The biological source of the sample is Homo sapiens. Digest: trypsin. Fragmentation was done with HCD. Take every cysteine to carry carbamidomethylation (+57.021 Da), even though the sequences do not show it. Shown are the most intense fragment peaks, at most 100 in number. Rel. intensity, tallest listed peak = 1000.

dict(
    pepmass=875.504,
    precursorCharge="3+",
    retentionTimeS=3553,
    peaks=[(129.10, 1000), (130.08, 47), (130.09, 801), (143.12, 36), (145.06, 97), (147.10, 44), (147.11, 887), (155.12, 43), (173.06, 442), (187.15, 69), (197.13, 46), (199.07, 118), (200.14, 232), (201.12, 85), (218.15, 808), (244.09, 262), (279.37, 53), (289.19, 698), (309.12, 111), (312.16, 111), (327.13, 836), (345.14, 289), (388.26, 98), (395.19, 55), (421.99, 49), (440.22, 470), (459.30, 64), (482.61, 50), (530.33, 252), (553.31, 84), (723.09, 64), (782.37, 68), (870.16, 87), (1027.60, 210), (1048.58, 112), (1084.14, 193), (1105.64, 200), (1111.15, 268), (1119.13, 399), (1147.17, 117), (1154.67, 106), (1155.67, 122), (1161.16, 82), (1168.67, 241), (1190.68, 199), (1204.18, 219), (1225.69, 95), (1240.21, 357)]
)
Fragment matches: 147.11 = y1 +K, 218.15 = y2 +A, 289.19 = y3 +A, 388.26 = y4 +V, 459.30 = y5 +A, 530.33 = y6 +A, 1027.60 = y19^2, 1084.14 = y20^2 +L, 173.06 = b2 +DG, 244.09 = b3 +A, 345.14 = b4 +T, 1119.13 = b21^2, 1168.67 = b22^2 +V, 1204.18 = b23^2 +A, 129.10 = y1-H2O, 130.09 = y1-NH3, 200.14 = y2-H2O, 201.12 = y2-NH3, 327.13 = b4-H2O, 440.22 = b5-H2O, 553.31 = b6-H2O, 145.06 = a2
Match: DGATILTHAYSRVVLRVLEAAVAAK (confidence 0.90)
Modifications: none | Formula: C117H198N34O34 | Monoisotopic mass: 2623.4810 Da | Matched intensity: 76% | Backbone bonds with an ion: 11 of 24 | Taxon: Homo sapiens | Precursor neutral mass: 2623.490 Da | Residues whose order the peaks leave open: D1-G2, T7-E19